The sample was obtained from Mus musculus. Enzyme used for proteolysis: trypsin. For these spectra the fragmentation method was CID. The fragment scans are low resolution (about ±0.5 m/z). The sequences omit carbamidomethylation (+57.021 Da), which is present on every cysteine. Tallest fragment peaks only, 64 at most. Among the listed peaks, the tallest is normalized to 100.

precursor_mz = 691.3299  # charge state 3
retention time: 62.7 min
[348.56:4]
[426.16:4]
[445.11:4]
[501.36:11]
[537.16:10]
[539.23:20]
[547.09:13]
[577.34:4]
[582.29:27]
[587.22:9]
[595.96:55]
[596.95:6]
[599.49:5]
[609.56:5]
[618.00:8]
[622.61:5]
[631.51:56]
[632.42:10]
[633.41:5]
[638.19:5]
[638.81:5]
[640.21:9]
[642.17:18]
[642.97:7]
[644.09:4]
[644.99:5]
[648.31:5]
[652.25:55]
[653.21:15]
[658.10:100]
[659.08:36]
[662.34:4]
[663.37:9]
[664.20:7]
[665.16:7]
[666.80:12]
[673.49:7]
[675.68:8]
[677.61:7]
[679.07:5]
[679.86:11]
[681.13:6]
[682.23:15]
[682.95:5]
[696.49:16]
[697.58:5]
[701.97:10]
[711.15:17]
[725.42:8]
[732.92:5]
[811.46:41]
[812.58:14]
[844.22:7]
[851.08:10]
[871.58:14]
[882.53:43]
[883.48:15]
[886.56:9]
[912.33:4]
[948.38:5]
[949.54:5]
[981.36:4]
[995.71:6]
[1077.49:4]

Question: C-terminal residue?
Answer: Lysine (K).

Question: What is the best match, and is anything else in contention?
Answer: RCS(ph)PAPAQELADPNLAGPK
Match probability: 0.99
Runners-up: none

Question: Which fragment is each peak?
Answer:
539.23,b(9)++
547.09,b(10)-H3PO4++
582.29,b(11)-H3PO4++ or y(6)-NH3
595.96,b(10)++
599.49,y(6)
618.00,y(12)-H2O++
631.51,b(11)++
640.21,b(12)-H3PO4++
652.25,b(5)
653.21,b(5) iso1
662.34,y(13)++
679.86,b(12)-H2O++
696.49,y(7)
697.58,y(7) iso1
701.97,y(14)-H2O++
711.15,y(14)++
811.46,y(8)
812.58,y(8) iso1
851.08,b(15)++
882.53,y(9)
883.48,y(9) iso1
886.56,b(16)++
948.38,b(8)
995.71,y(10)
1077.49,b(9)

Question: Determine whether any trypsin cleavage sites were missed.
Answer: Count: 1. Location: after R1.

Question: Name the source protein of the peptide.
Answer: Unconventional myosin-XVIIIa (Myo18a, A0A4Y5WWJ7), residues 233 to 251.

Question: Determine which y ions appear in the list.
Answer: y6, y7, y8, y9, y10, y13 and y14.